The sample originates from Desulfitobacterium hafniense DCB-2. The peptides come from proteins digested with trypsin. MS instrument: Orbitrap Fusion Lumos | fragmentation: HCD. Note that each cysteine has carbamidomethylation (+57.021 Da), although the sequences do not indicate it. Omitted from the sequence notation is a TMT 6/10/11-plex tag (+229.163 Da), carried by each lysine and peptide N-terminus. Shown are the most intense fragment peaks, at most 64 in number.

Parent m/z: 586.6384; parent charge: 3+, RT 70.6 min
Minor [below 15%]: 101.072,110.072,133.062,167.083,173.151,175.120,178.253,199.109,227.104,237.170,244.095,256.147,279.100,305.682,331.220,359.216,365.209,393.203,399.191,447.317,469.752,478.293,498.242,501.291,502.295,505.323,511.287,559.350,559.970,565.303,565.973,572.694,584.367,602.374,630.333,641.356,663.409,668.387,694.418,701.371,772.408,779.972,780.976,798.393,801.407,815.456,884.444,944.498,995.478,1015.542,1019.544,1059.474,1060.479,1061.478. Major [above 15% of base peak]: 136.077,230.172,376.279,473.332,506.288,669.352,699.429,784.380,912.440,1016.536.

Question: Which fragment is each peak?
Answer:
101.072	imm. Q
136.077	imm. Y
199.109	int. PE-CO
227.104	int. PE
230.172	whole tag
237.170	y2++
244.095	int. DQ
279.100	int. YD
365.209	a1
376.279	y1
393.203	b1
473.332	y2
478.293	a2
506.288	b2
565.303	prec-CH4SO+++
584.367	y3-H2O
602.374	y3
641.356	a3
669.352	b3
699.429	y4
784.380	b4
884.444	a5
912.440	b5
995.478	b6-CH4SO
1059.474	b6
1060.479	b6 isotope
1061.478	b6 2nd isotope

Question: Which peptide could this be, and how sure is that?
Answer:
- M[Dioxidation]IYDQM[Oxidation]PEPK: probable

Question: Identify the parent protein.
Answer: NADH-quinone oxidoreductase subunit B (nuoB, B8FRK6), residues 95 to 104.